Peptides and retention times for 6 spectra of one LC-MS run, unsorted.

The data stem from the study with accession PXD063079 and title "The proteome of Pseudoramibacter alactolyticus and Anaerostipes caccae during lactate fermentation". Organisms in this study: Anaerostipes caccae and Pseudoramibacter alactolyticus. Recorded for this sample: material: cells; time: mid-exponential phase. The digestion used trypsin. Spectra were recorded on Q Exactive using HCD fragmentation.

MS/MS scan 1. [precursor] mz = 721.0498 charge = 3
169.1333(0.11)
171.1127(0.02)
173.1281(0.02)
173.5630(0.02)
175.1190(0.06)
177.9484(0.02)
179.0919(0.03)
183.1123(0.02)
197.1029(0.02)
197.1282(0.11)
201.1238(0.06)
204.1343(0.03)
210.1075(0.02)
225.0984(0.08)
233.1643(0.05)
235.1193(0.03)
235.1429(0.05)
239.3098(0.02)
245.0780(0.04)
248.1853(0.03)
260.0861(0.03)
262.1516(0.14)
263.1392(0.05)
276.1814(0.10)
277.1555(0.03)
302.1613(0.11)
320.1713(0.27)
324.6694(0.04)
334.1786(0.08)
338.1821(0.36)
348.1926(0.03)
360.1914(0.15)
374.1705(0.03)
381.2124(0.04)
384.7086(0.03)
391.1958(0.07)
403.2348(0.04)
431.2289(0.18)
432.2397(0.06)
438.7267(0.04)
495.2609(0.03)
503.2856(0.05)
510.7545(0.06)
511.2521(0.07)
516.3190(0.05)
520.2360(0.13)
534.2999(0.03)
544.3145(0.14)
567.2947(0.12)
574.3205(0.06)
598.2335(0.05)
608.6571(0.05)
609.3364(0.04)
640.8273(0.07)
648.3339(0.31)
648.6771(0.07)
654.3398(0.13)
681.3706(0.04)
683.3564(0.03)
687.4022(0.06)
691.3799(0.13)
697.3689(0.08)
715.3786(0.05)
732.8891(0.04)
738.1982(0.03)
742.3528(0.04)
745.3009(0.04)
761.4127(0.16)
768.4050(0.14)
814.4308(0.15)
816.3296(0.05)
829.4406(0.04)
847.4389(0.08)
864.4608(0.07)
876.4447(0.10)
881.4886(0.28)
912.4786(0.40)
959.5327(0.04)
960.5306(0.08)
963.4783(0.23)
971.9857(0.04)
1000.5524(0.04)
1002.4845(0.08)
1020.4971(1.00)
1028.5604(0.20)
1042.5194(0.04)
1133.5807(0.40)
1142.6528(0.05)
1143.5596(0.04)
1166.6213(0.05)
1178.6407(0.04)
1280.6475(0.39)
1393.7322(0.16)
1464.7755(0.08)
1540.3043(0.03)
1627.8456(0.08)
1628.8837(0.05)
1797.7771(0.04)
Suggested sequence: ISHPVYALFIGSDIKEESR, probability 0.99
Fragment ions: y1 = 175.1190; y2 = 262.1516; y3 = 391.1958; y4 = 520.2360; y5 = 648.3339; y5 2+ = 324.6694; y6 = 761.4127; y6 2+ = 381.2124; y7 = 876.4447; y7 2+ = 438.7267; y8 = 963.4783; y9 = 1020.4971; y9 2+ = 510.7545; y10 = 1133.5807; y10 2+ = 567.2947; y11 = 1280.6475; y11 2+ = 640.8273; y12 = 1393.7322; y13 = 1464.7755; y13 2+ = 732.8891; y14 = 1627.8456; y14 2+ = 814.4308; y16 2+ = 912.4786; y16 3+ = 608.6571; y17 3+ = 654.3398; y18 3+ = 683.3564; b2 = 201.1238; b3 = 338.1821; b5 = 534.2999; b6 = 697.3689; b7 = 768.4050; b7 2+ = 384.7086; b8 = 881.4886; b9 = 1028.5604; y3-NH3 = 374.1705; y9-H2O = 1002.4845; b2-H2O = 183.1123; b3-H2O = 320.1713; b8-H2O 2+ = 432.2397; a2 = 173.1281; prec-NH3 3+ = 715.3786; int PV-CO = 169.1333; int IG = 171.1127; int SH-CO = 197.1029; int PV = 197.1282; int SH = 225.0984; int HP = 235.1193; int VY-CO = 235.1429; int GSD = 260.0861; int VY = 263.1392; int VYA = 334.1786; int YAL = 348.1926; int PVY = 360.1914; int PVYA = 431.2289; int YALF = 495.2609; int PVYAL = 544.3145; int PVYALF = 691.3799; y9 2+ isotope = 511.2521
Recorded at 42.0 min

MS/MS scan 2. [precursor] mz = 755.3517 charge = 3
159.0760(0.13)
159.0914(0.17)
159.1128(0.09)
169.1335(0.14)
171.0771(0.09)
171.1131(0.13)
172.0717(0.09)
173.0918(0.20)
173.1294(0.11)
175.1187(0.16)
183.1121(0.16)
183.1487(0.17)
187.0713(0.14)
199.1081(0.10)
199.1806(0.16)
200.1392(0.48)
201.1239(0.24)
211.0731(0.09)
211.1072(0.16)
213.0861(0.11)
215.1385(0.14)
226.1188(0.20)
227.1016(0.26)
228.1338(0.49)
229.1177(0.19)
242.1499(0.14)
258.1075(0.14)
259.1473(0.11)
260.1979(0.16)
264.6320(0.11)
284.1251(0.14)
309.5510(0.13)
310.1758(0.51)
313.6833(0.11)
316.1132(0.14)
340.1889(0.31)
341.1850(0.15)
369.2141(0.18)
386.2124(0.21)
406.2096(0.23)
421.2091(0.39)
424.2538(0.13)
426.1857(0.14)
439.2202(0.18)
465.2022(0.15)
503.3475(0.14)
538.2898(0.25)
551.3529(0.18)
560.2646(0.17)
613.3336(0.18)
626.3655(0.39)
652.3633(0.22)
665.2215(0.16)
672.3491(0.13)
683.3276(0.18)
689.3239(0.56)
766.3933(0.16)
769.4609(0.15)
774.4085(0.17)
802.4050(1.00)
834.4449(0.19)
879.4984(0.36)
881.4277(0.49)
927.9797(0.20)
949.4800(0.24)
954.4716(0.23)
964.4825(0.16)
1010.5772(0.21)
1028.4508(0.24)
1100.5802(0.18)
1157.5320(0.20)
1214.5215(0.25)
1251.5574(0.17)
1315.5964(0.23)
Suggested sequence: KYNPADIFTGEM[Oxidation]DDLVEYK, probability 0.99
Fragment ions: y2 = 310.1758; y3 = 439.2202; y4 = 538.2898; y6 = 766.3933; y7 = 881.4277; y8 = 1028.4508; y10 = 1214.5215; y11 = 1315.5964; b3 = 406.2096; b6 = 689.3239; b7 = 802.4050; b8 = 949.4800; y3-H2O = 421.2091; y3-H2O 2+ = 211.1072; int PAD = 284.1251
Recorded at 44.5 min

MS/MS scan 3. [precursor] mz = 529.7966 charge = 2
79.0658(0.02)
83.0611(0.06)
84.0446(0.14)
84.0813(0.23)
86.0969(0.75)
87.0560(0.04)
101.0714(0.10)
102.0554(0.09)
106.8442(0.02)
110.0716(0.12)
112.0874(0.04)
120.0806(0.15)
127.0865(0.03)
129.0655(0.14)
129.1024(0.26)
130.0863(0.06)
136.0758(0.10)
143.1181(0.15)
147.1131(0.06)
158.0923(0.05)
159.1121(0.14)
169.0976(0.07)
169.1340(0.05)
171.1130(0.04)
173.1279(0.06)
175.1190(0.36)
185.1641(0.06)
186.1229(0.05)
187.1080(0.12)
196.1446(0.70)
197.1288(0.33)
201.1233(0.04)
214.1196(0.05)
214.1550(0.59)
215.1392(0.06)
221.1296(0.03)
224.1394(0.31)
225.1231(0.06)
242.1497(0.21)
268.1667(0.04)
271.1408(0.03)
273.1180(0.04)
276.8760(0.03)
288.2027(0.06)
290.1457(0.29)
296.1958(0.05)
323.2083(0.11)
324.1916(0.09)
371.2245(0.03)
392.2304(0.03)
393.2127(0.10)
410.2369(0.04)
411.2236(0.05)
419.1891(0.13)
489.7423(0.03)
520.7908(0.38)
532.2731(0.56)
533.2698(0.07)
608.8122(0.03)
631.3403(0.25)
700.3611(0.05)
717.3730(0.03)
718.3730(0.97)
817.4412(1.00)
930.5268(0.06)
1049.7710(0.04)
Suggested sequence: QIVSVLEDR, probability 0.99
Fragment ions: y1 = 175.1190; y2 = 290.1457; y3 = 419.1891; y4 = 532.2731; y5 = 631.3403; y6 = 718.3730; y7 = 817.4412; y8 = 930.5268; b2 = 242.1497; y1-NH3 = 158.0923; y2-NH3 = 273.1180; y6-H2O = 700.3611; b2-H2O = 224.1394; b2-NH3 = 225.1231; b3-H2O = 323.2083; b3-NH3 = 324.1916; b4-H2O = 410.2369; b4-NH3 = 411.2236; a1 = 101.0714; a2 = 214.1550; prec-H2O 2+ = 520.7908; int VS-CO = 159.1121; int VS-H2O = 169.0976; int VS = 187.1080; immonium E-H2O = 84.0446; immonium L/I = 86.0969; immonium E = 102.0554; immonium R-NH3 = 112.0874
Recorded at 28.6 min

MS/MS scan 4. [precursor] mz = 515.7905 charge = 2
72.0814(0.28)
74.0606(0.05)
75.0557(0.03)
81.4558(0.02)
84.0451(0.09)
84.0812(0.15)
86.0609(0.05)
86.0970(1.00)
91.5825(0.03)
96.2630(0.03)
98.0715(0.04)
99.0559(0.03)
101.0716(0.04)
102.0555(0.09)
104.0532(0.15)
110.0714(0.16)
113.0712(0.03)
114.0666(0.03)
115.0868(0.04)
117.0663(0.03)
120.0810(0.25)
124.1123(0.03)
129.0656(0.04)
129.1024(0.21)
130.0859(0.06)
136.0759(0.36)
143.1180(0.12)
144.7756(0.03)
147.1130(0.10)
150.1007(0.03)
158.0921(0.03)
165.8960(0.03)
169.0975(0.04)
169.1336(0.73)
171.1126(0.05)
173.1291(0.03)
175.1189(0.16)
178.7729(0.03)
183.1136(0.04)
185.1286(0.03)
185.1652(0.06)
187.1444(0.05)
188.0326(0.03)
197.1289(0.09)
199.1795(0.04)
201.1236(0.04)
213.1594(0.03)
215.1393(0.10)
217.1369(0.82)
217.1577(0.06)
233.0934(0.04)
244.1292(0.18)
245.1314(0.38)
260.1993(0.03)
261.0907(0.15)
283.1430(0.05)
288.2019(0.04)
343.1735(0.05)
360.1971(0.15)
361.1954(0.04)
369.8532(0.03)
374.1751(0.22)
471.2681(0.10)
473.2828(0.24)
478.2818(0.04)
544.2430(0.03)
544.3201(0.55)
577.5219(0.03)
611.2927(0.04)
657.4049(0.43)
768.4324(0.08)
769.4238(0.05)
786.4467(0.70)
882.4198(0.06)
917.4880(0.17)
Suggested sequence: LMEIALANR, probability 0.99
Fragment ions: y1 = 175.1189; y3 = 360.1971; y4 = 473.2828; y5 = 544.3201; y6 = 657.4049; y7 = 786.4467; y8 = 917.4880; b2 = 245.1314; b3 = 374.1751; y1-NH3 = 158.0921; y3-NH3 = 343.1735; y7-H2O = 768.4324; y7-NH3 = 769.4238; a2 = 217.1369; int IA = 185.1286; int ME-CO = 233.0934; int ME = 261.0907; immonium E-H2O = 84.0451; immonium L/I = 86.0970; immonium E = 102.0555; immonium M = 104.0532
Recorded at 31.8 min

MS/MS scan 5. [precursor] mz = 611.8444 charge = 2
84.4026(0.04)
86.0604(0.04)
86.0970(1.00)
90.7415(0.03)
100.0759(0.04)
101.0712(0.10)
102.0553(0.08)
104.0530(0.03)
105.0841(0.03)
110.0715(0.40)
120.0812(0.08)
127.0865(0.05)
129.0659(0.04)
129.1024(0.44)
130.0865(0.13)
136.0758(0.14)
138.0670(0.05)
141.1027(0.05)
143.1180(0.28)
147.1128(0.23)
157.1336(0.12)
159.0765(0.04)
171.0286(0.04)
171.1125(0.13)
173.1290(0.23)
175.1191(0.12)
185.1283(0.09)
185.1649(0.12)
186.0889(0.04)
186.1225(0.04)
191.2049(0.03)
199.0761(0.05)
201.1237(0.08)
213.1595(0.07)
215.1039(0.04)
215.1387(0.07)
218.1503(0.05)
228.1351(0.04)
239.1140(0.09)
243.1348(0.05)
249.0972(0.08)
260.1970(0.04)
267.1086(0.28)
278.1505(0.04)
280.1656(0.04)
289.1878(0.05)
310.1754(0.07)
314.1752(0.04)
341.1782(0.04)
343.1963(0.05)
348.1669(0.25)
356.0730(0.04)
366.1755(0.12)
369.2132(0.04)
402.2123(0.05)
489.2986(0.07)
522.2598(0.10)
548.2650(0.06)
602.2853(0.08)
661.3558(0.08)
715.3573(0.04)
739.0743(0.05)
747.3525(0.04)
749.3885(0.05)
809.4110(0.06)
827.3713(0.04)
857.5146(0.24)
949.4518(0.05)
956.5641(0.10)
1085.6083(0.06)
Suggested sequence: HEVPSLATQLK, probability 0.99
Fragment ions: y1 = 147.1128; y2 = 260.1970; y4 = 489.2986; y8 = 857.5146; y9 = 956.5641; y10 = 1085.6083; b2 = 267.1086; b3 = 366.1755; y1-H2O = 129.1024; y1-NH3 = 130.0865; b2-H2O = 249.0972; b3-H2O = 348.1669; a2 = 239.1140; int LA-CO = 157.1336; int SL-CO = 173.1290; int LA = 185.1283; int SL = 201.1237; int TQL = 343.1963; int PSLA = 369.2132; immonium L/I = 86.0970; immonium Q = 101.0712; immonium E = 102.0553; immonium H = 110.0715
Recorded at 23.3 min

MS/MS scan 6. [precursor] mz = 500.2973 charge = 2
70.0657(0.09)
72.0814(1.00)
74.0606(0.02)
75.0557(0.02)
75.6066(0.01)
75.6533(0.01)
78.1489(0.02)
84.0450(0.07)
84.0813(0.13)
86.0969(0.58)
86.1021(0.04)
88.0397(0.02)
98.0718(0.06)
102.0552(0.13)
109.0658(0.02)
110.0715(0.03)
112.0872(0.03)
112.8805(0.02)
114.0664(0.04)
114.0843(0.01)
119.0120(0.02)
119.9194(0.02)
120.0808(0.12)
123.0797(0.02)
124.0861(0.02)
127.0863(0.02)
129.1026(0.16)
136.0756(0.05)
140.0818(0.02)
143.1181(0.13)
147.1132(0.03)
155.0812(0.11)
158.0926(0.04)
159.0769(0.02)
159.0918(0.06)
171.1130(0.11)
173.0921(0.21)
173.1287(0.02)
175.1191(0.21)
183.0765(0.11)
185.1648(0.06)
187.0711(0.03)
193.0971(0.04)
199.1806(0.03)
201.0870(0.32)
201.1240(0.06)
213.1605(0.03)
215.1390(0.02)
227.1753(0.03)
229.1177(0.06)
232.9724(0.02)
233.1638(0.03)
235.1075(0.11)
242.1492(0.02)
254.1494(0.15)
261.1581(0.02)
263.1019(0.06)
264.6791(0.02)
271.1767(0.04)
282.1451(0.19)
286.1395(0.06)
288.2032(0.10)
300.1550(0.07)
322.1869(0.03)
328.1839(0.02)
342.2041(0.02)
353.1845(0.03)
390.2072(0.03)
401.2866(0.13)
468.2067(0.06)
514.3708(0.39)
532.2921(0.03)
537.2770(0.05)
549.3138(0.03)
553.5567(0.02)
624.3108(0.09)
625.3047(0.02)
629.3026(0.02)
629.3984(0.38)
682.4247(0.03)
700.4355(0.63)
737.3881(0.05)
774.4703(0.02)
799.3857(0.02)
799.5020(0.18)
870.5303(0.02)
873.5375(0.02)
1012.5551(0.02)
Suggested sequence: EAVADLLLR, probability 0.99
Fragment ions: y1 = 175.1191; y2 = 288.2032; y3 = 401.2866; y4 = 514.3708; y5 = 629.3984; y6 = 700.4355; y7 = 799.5020; b2 = 201.0870; b3 = 300.1550; y1-NH3 = 158.0926; y2-NH3 = 271.1767; y6-H2O = 682.4247; y6-NH3 2+ = 342.2041; b2-H2O = 183.0765; b3-H2O = 282.1451; b4-H2O = 353.1845; b5-H2O = 468.2067; a1 = 102.0552; a2 = 173.0921; int AV-CO = 143.1181; int AD-CO = 159.0769; int AV = 171.1130; int AD = 187.0711; int LL-CO = 199.1806; int DL-CO = 201.1240; int LL = 227.1753; int DL = 229.1177; int AVA = 242.1492; int VAD = 286.1395; immonium V = 72.0814; immonium E-H2O = 84.0450; immonium L/I = 86.0969; immonium D = 88.0397; immonium R-NH3 = 112.0872
Recorded at 40.8 min